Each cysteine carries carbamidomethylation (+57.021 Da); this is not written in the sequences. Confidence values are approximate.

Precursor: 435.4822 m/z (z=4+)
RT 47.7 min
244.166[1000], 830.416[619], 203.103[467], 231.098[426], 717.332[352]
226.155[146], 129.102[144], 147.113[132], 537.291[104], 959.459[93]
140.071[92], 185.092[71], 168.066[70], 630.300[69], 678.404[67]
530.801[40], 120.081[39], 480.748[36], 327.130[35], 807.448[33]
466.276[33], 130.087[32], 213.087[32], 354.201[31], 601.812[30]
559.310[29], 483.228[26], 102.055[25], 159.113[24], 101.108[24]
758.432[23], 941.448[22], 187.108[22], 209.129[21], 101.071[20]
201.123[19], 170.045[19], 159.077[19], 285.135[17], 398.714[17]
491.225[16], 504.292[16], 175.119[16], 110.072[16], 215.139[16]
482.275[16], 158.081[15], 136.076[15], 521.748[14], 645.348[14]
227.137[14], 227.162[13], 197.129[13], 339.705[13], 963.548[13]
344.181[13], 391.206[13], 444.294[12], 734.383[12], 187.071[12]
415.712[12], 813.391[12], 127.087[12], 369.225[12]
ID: FHTSRPESFAIYKR (60%)
Measured neutral mass: 1737.900 Da
Marked peaks: {"y1": 175.119, "y3": 466.276, "y13++++": 398.714, "b2": 285.135, "immonium K": 101.108, "immonium E": 102.055, "immonium H": 110.072, "immonium F": 120.081, "immonium Y": 136.076}

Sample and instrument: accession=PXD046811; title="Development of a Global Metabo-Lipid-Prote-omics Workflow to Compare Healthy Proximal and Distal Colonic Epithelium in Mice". Biological source: Mus musculus. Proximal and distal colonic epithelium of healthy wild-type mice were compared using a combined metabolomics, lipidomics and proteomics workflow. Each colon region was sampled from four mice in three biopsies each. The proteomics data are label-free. Digestion of the proteins employed trypsin. These are HCD spectra acquired on Q Exactive HF-X.